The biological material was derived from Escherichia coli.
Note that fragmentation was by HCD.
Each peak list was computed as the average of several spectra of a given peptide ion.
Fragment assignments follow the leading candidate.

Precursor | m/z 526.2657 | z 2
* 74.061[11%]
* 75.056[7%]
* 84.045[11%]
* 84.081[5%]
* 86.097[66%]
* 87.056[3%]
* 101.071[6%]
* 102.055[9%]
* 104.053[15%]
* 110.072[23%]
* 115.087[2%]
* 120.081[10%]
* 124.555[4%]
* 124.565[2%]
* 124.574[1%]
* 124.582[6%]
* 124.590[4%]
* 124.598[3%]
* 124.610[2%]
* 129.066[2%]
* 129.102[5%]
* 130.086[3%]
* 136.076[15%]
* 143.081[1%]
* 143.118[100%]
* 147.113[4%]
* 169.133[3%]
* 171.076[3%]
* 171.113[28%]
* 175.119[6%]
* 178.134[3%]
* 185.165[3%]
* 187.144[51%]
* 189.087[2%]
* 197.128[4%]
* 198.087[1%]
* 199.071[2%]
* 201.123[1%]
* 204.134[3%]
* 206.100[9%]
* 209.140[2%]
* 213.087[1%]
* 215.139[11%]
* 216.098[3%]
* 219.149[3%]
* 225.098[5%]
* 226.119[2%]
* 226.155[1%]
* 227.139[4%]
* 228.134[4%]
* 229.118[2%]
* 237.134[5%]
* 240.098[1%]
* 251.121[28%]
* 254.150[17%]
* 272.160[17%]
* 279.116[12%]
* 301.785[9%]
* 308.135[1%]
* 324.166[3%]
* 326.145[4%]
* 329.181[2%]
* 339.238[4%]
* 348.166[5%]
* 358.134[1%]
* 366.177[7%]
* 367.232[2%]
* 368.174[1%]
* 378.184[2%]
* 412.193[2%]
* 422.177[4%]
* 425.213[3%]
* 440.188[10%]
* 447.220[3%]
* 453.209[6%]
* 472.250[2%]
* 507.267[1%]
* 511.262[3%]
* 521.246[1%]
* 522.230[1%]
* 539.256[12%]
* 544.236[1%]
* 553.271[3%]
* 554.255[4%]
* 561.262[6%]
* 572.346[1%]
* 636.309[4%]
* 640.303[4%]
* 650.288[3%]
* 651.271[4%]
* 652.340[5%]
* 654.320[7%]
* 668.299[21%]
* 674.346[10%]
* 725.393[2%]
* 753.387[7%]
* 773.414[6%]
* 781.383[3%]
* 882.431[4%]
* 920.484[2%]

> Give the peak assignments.
y1 147.113, y2 204.134, y4 447.220, y5 561.262, y6 674.346, y7 773.414, y8 920.484, b2 279.116, b3 378.184, y1-H2O 129.102, y1-NH3 130.086, y5-NH3 544.236, a2 251.121, int. NNE 358.134, Imm-E-H2O 84.045, Imm-K-NH3 84.081, Imm-L/I 86.097, Imm-N 87.056, Imm-E 102.055, Imm-M 104.053, Imm-F 120.081

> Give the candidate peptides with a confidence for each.
MFVINNEGK
Match confidence: firm, 99%
Could also be: none found

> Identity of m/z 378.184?
The peak at m/z 378.184 comes from b3, that is, the first 3 residues (MFV), charge 1+.